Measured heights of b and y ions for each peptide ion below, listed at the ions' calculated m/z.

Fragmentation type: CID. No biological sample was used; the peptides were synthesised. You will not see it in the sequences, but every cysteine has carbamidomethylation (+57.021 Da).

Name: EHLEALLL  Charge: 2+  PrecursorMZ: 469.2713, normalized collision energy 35
132.102 1 y1
245.186 30 y2
255.121 1 b4^2
267.109 1 b2
290.640 1 b5^2
347.182 2 b6^2
358.270 2 y3
380.193 2 b3
403.724 79 b7^2
404.750 1 y7^2
429.307 2 y4
509.235 3 b4
558.350 1 y5
580.273 4 b5
671.434 1 y6
693.357 53 b6
806.441 100 b7
808.493 1 y7

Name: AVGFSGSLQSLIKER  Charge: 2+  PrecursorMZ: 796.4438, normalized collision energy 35
228.134 1 b3
304.162 6 y2
375.203 1 b4
432.257 22 y3
462.235 2 b5
493.803 1 y8^2
519.256 2 b6
537.319 2 y9^2
545.341 17 y4
565.830 6 y10^2
606.288 2 b7
609.346 14 y11^2
658.425 8 y5
682.880 21 y12^2
709.388 1 b14^2
711.391 100 y13^2
719.372 3 b8
745.457 31 y6
760.925 8 y14^2
847.431 3 b9
873.515 29 y7
934.463 1 b10
986.599 16 y8
1047.547 3 b11
1073.631 12 y9
1130.653 31 y10
1160.631 7 b12
1217.685 38 y11
1288.726 1 b13
1364.753 2 y12
1417.769 6 b14
1421.775 8 y13

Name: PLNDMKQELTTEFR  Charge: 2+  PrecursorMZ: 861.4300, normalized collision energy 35
322.187 27 y2
325.187 8 b3
414.208 1 b7^2
440.214 33 b4
448.230 1 y7^2
451.230 6 y3
512.259 1 y8^2
535.271 2 b9^2
552.278 21 y4
571.254 15 b5
576.306 4 y9^2
636.319 2 b11^2
641.827 13 y10^2
653.325 38 y5
699.340 29 y11^2
699.349 29 b6
756.362 48 y12^2
766.409 41 y6
774.374 3 b13^2
812.904 11 y13^2
827.408 10 b7
895.452 47 y7
956.451 16 b8
1023.511 100 y8
1069.535 18 b9
1151.605 55 y9
1170.582 10 b10
1271.630 4 b11
1282.646 44 y10
1397.673 13 y11
1400.673 18 b12
1511.716 7 y12
1547.741 6 b13
1624.800 1 y13

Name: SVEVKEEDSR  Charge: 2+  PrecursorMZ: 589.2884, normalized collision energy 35
175.119 2 y1
187.108 7 b2
262.151 90 y2
272.160 1 b5^2
316.150 16 b3
318.135 1 y5^2
377.178 5 y3
382.183 3 y6^2
401.203 1 b7^2
415.219 8 b4
431.717 15 y7^2
458.717 1 b8^2
496.238 16 y8^2
502.233 6 b9^2
506.221 8 y4
543.314 3 b5
545.772 3 y9^2
635.263 28 y5
672.356 5 b6
763.358 34 y6
801.399 5 b7
862.427 18 y7
916.426 100 b8
991.469 9 y8
1003.458 2 b9
1090.537 1 y9

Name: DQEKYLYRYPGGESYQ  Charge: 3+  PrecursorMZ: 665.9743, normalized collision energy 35
244.093 1 b2
251.119 1 b4^2
310.140 2 y2
373.135 1 b3
389.193 1 b6^2
397.172 1 y3
470.724 1 b7^2
501.230 1 b4
526.214 1 y4
528.741 1 y9^2
548.775 4 b8^2
583.236 1 y5
610.273 1 y10^2
630.306 9 b9^2
640.257 1 y6
678.833 1 b10^2
707.344 1 b11^2
735.854 2 b12^2
737.310 4 y7
748.346 1 y12^2
777.378 1 b6
800.376 15 b13^2
812.394 1 y13^2
843.892 20 b14^2
876.915 2 y14^2
900.373 2 y8
925.423 100 b15^2
940.441 1 b7
1056.474 1 y9
1096.542 1 b8
1219.538 1 y10
1259.605 1 b9
1356.658 1 b10

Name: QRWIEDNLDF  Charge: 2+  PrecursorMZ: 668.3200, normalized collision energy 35
281.113 10 y2
285.167 3 b2
357.190 1 b5^2
394.197 2 y3
471.246 7 b3
471.725 7 b7^2
508.240 3 y4
528.267 10 b8^2
584.330 14 b4
585.781 100 b9^2
604.291 3 y9^2
623.267 8 y5
713.373 10 b5
752.310 6 y6
828.400 6 b6
865.394 2 y7
942.443 4 b7
1051.473 3 y8
1055.527 17 b8
1170.554 7 b9
1207.574 1 y9